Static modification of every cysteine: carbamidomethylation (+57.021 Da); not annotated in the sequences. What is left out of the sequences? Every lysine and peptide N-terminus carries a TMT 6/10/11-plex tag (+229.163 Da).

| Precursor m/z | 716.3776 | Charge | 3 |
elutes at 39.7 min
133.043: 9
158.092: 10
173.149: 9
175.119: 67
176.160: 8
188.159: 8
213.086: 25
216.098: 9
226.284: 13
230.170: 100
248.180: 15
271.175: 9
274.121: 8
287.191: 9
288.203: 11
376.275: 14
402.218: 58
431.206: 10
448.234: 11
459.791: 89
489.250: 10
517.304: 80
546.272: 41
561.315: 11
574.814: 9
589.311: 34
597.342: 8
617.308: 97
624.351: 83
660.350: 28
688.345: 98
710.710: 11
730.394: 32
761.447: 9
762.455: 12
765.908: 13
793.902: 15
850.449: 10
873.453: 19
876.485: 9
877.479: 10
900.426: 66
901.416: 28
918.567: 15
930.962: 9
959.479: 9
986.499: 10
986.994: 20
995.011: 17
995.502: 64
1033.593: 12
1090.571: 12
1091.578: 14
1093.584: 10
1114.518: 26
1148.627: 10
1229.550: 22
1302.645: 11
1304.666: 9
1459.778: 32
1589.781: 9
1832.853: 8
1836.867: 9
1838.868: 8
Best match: GDSGAAPDVDDKLCLR
ID confidence: 0.99
Mods: only the fixed ones | Formula: C84[13C]8H153N23[15N]2O31S | Monoisotopic mass: 2146.1094 Da | Error: +0.7 ppm | Intensity explained: 78% | Species: Homo sapiens | Neutral mass: 2146.111 Da | Residues whose order the peaks leave open: P7-D8
Assignments: 133.043 -> imm(C(cam)) | 158.092 -> y_1-NH3 | 175.119 -> y_1 | 213.086 -> internal PD | 216.098 -> internal SGA | 230.170 -> whole tag | 271.175 -> y_2-NH3 | 274.121 -> internal LC | 287.191 -> b_1 | 288.203 -> y_2 | 402.218 -> b_2 | 431.206 -> y_3-NH3 | 448.234 -> y_3 | 459.791 -> y_5 2+ | 489.250 -> b_3 | 517.304 -> y_6 2+ | 546.272 -> b_4 | 561.315 -> y_4 | 574.814 -> y_7 2+ | 589.311 -> a_5 | 617.308 -> b_5 | 624.351 -> y_8 2+ | 660.350 -> a_6 | 688.345 -> b_6 | 730.394 -> y_10 2+ | 765.908 -> y_11 2+ | 793.902 -> b_12 2+ | 850.449 -> b_13 2+ | 873.453 -> y_14 2+ | 900.426 -> b_8 | 918.567 -> y_5 | 930.962 -> y_15 2+ | 986.994 -> b_15 2+ | 1033.593 -> y_6 | 1114.518 -> b_10 | 1148.627 -> y_7 | 1229.550 -> b_11 | 1459.778 -> y_10

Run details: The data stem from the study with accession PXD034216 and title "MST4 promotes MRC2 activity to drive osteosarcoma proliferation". organism=Homo sapiens. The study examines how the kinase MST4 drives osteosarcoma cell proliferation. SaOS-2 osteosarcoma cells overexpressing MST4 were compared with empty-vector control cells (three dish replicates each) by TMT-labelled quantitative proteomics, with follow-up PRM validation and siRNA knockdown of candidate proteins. Sample details: strain: SaOS-2; material: osteosarcoma cells; tmt mix: MST4 overexpression and empty vector control, three replicates each. Digestion was done with trypsin. MS2 spectra: HCD, acquired on Orbitrap Fusion.